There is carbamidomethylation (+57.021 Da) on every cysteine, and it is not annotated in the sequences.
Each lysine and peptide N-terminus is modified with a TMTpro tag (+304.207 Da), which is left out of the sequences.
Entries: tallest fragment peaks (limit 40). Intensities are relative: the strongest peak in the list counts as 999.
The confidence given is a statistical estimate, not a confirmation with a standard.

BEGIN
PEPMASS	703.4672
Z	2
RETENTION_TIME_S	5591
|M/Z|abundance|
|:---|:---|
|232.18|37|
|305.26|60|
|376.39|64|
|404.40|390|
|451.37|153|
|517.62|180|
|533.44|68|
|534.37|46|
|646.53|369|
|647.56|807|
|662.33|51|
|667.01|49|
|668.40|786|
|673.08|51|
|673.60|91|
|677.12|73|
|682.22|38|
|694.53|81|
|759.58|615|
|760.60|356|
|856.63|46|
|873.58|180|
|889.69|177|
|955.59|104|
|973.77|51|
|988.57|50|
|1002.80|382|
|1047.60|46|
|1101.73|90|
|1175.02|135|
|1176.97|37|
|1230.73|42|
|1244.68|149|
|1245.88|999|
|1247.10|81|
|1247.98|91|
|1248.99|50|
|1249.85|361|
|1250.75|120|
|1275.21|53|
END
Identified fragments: y1 = 451.37, y3 = 647.56, y4 = 760.60, y5 = 889.69, y6 = 1002.80, b1 = 404.40, b2 = 517.62, b3 = 646.53, b4 = 759.58, b5 = 856.63, b6 = 955.59, y2-NH3 = 533.44, a1 = 376.39, precursor-H2O^2 = 694.53
Peptide call: VIELPVK
Chance of being right: 0.95
Other contenders: none close
PTMs: only the fixed ones
Calculated mass: 1404.9201 Da
Matched intensity: 50%
Cleavages seen: 6 of 6
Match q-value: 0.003
Residues whose order the peaks leave open: none

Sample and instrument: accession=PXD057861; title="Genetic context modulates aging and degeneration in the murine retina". In terms of species, the sample is from Mus musculus. The protease used was trypsin. Instrument used: Orbitrap Eclipse. Fragmentation used: CID. Fragments were measured at unit resolution, so match them within 0.5 m/z.